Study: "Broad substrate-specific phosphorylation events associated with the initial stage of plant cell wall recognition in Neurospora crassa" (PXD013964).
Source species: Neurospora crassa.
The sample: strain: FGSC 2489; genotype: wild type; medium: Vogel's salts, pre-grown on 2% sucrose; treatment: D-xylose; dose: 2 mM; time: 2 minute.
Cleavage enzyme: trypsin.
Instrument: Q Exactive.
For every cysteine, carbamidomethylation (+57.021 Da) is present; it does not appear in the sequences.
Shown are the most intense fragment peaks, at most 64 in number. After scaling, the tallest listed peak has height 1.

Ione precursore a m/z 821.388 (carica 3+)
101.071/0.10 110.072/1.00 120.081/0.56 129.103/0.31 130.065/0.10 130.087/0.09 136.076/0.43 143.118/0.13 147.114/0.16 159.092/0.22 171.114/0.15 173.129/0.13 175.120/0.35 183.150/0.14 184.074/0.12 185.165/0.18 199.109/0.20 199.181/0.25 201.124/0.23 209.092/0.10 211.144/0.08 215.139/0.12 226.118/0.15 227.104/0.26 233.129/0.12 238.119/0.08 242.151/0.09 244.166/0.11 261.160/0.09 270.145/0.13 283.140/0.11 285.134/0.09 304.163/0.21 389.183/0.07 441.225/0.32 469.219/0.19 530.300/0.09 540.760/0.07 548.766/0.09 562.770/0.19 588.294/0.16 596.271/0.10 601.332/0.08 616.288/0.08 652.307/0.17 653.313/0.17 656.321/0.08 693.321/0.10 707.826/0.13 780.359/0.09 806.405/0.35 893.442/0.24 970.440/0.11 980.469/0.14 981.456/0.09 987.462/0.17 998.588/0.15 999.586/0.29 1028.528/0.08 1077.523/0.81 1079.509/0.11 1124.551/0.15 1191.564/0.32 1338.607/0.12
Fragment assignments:
m/z 175.120: y1 +R
m/z 304.163: y2 +E
m/z 596.271: y4 +YE
m/z 806.405: y6 +PL
m/z 893.442: y7 +S
m/z 980.469: y8 +S
m/z 1077.523: y9 +P
m/z 1191.564: y10 +N
m/z 1338.607: y11 +F
m/z 226.118: b2 +KN[-17.0265]
m/z 283.140: b3 +G
m/z 469.219: b4 +W
m/z 616.288: b5 +F
m/z 987.462: b9
m/z 562.770: b10^2 +H
m/z 693.321: b12^2 +FN
m/z 209.092: b2-NH3
m/z 970.440: b9-NH3
m/z 441.225: a4
m/z 588.294: a5
m/z 183.150: internal PL-CO
m/z 211.144: internal PL
m/z 285.134: internal HF
m/z 110.072: imm. H
m/z 120.081: imm. F
m/z 136.076: imm. Y
m/z 159.092: imm. W
Putative IDs:
#1 KN[-17.0265]GWFTGVNHFNPSSPLYEER, probability 70%
#2 another sequence or form, probability 30%